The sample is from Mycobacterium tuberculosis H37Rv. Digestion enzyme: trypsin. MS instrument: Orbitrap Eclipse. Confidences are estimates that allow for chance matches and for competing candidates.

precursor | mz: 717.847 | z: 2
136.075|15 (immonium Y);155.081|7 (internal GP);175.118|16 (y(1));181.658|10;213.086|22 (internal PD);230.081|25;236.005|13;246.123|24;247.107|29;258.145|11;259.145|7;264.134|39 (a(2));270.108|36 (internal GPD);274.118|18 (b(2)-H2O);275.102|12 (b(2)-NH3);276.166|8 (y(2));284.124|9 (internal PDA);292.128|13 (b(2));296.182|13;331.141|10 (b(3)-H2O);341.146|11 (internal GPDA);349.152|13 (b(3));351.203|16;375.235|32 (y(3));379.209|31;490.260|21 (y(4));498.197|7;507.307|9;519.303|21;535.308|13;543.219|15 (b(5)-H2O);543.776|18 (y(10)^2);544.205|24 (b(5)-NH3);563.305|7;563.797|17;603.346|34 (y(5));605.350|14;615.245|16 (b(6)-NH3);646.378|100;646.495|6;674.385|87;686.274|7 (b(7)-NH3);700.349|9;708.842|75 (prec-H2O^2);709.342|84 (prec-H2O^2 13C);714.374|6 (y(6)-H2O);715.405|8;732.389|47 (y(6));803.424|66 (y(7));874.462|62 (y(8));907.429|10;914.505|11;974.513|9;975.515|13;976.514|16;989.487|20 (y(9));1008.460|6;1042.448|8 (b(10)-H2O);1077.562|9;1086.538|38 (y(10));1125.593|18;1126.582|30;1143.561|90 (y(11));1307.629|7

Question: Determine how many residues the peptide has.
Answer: Number of residues: 13.

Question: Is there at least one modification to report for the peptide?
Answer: No, none.

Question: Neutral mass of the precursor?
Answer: 1433.679 Da [(m/z − 1.00728) × 2].

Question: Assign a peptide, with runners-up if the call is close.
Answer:
#1 QYGPDAAELDVTR: 99%